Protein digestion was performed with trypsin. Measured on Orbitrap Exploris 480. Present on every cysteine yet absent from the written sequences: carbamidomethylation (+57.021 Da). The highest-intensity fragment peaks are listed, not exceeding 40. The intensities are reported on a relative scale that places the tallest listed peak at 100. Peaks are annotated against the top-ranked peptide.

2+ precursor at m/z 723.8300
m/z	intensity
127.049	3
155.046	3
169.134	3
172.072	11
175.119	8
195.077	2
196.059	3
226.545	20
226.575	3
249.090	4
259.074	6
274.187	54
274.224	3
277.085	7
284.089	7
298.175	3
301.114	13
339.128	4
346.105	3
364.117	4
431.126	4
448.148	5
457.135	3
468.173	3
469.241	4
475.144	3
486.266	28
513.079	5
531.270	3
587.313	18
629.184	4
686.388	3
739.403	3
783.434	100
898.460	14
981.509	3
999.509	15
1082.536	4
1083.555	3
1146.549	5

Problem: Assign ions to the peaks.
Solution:
y1: 175.119
y2: 274.187
y4: 486.266
y5: 587.313
y6: 686.388
y7: 783.434
y8: 898.460
y9: 999.509
y10: 1146.549
b2: 172.072
b3: 301.114
b4: 448.148
y4-17: 469.241
b2-17: 155.046
b3-17: 284.089
b4-17: 431.126
internal-M[Oxidation]T: 249.090
internal-EM[Oxidation]-18: 259.074
internal-EM[Oxidation]: 277.085
internal-PVT: 298.175
internal-M[Oxidation]TD-18: 346.105
internal-M[Oxidation]TD: 364.117

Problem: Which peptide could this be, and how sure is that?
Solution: GNEM[Oxidation]TDPVTPDVR
Certainty: 0.99
Other candidates: none

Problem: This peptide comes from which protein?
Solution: Amidohydrolase (CBS1_09760, A0ABX5QU55), residues 77 to 89.

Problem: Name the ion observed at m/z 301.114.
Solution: The peak at m/z 301.114 is assigned to b3, which represents the first 3 residues (GNE), charge 1+.

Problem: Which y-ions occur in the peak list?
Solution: y1, y2, y4, y5, y6, y7, y8, y9 and y10.